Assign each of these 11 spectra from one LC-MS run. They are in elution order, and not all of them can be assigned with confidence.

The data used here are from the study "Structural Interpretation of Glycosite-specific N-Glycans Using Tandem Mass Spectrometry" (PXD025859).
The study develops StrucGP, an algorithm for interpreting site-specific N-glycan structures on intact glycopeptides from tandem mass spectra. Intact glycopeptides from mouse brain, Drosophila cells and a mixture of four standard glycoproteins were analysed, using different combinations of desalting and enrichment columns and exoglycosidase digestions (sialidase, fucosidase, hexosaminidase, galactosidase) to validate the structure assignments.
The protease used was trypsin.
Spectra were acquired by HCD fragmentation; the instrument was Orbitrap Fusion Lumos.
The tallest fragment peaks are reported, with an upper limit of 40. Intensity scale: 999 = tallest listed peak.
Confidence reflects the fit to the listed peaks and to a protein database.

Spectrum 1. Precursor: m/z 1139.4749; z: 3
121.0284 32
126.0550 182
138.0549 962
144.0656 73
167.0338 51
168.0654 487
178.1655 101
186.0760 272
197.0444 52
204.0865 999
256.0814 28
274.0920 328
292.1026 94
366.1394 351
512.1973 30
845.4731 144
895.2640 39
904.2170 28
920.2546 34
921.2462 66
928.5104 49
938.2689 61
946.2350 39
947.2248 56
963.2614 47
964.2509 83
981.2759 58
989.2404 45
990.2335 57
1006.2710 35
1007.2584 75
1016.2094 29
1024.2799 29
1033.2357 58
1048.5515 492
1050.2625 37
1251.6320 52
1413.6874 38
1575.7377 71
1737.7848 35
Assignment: unidentified

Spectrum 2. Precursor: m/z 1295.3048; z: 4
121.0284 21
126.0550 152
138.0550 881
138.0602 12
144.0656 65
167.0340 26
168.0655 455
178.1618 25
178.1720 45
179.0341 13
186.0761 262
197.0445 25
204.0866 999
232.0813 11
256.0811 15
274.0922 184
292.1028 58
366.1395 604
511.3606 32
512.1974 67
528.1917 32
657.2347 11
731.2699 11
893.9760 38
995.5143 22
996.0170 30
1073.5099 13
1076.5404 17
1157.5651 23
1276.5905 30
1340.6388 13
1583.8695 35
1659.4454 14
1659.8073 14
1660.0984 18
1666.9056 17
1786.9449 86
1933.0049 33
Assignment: not identified

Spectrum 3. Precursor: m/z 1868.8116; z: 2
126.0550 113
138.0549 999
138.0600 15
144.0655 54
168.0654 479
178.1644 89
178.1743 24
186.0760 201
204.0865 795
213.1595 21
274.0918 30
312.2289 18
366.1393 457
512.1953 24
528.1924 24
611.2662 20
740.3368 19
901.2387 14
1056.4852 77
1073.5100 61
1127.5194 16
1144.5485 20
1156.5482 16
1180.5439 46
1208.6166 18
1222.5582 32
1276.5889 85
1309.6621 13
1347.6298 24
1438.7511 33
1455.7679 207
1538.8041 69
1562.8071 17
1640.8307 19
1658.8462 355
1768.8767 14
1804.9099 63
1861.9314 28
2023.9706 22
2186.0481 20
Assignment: VLVAPPSEEANTTK, glycosylated (about 2280 Da of glycan, composition uncertain), taking the precursor as the M+1 isotope peak
How sure: 0.90
Annotated peaks:
ion	m/z
oxonium HexNAc fragment	138.0549
oxonium HexNAc	204.0865
oxonium HexNAc-2H2O	168.0654
oxonium HexHexNAc	366.1393
Y1	1658.8462
Y0	1455.7679
oxonium HexNAc-H2O	186.0760
y10-17	1056.4852
Y1+Fuc	1804.9099
y10	1073.5100
oxonium HexNAc fragment	144.0655
Y2	1861.9314
oxonium HexHexNAcFuc	512.1953
oxonium Hex2HexNAc	528.1924
Y3	2023.9706
b2	213.1595
Y4	2186.0481
y11	1144.5485
int(PPSEEA)	611.2662
b3	312.2289
b12	1208.6166
y11-17	1127.5194
b13	1309.6621

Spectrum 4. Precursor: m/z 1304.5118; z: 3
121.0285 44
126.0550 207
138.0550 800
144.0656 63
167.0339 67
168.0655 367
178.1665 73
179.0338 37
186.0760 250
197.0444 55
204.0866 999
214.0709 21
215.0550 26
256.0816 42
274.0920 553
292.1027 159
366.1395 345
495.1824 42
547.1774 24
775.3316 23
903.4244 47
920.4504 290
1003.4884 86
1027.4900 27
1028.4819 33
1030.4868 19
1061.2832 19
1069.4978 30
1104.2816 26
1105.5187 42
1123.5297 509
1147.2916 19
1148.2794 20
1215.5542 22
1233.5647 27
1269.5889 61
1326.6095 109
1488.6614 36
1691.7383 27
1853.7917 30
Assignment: none found

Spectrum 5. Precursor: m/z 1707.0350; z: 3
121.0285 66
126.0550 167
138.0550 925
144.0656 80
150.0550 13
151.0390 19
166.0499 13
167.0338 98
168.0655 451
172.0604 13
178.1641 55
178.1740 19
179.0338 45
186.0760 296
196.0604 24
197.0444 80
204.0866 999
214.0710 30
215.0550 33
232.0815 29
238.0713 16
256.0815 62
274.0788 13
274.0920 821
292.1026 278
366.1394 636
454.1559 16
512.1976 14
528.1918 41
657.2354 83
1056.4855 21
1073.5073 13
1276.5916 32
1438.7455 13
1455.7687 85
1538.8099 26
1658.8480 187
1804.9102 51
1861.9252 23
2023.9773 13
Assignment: no confident match

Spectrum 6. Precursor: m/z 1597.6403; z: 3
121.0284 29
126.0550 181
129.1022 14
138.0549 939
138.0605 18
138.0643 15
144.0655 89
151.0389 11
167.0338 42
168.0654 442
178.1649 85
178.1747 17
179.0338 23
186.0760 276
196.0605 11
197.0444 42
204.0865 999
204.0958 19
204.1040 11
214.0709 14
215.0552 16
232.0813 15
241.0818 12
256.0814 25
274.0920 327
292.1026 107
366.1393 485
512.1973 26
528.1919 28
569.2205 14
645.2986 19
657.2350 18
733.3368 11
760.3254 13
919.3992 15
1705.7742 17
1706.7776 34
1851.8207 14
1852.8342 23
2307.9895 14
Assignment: not identified

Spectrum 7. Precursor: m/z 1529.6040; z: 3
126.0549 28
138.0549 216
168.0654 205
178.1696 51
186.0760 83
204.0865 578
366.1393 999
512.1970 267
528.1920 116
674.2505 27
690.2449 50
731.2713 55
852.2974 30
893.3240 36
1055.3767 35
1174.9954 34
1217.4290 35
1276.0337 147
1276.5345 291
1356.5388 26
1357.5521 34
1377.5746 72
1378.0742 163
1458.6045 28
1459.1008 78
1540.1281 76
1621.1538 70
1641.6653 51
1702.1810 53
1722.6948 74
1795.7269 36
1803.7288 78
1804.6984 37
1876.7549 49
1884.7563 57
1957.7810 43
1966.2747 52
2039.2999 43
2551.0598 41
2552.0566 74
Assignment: unassigned

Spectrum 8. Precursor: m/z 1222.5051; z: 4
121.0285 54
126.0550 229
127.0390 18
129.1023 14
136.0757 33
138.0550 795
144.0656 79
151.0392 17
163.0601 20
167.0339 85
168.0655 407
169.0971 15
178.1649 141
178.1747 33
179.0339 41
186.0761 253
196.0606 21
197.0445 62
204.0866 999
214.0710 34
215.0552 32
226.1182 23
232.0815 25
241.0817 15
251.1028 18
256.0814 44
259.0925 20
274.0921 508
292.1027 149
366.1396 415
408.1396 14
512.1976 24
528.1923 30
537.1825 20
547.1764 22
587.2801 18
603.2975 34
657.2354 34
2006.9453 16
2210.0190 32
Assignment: unidentified

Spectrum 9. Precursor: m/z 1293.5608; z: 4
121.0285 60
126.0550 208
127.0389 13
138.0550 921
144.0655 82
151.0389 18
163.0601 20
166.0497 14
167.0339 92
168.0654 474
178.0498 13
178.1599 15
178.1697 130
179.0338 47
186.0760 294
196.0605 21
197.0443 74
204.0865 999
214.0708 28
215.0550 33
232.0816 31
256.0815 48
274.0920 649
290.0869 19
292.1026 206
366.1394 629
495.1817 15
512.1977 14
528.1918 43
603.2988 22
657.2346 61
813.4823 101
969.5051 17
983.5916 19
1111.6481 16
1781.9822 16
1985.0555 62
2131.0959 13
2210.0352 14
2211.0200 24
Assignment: none found

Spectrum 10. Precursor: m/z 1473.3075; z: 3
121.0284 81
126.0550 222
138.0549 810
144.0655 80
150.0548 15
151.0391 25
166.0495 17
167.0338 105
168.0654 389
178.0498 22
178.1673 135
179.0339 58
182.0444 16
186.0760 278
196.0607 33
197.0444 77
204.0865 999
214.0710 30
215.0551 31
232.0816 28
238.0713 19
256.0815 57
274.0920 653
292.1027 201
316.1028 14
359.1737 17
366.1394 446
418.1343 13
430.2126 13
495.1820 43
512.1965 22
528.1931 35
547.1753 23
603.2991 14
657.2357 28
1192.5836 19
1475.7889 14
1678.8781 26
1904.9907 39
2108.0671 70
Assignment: none found

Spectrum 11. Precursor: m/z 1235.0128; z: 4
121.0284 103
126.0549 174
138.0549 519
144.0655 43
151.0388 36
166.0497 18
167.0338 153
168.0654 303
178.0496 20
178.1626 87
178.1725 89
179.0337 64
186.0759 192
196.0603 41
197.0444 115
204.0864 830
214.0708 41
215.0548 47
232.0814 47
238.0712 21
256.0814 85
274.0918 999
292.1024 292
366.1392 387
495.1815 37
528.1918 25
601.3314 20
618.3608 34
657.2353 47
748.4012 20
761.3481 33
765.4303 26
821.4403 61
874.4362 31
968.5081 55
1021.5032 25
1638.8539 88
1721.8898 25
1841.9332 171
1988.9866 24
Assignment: MTQESALIFPFLN(+3298.15)K
How sure: 0.90
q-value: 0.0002
Annotated peaks:
ion	m/z
oxonium NeuAc-H2O	274.0918
oxonium HexNAc	204.0864
oxonium HexNAc fragment	138.0549
oxonium HexHexNAc	366.1392
oxonium HexNAc-2H2O	168.0654
oxonium NeuAc	292.1024
oxonium HexNAc-H2O	186.0759
Y1	1841.9332
Y0	1638.8539
oxonium HexHexNAcNeuAc	657.2353
oxonium HexNAc fragment	144.0655
y5	618.3608
b7	761.3481
b8	874.4362
y6	765.4303
b9	1021.5032
oxonium Hex2HexNAc	528.1918
y6-17	748.4012
y5-17	601.3314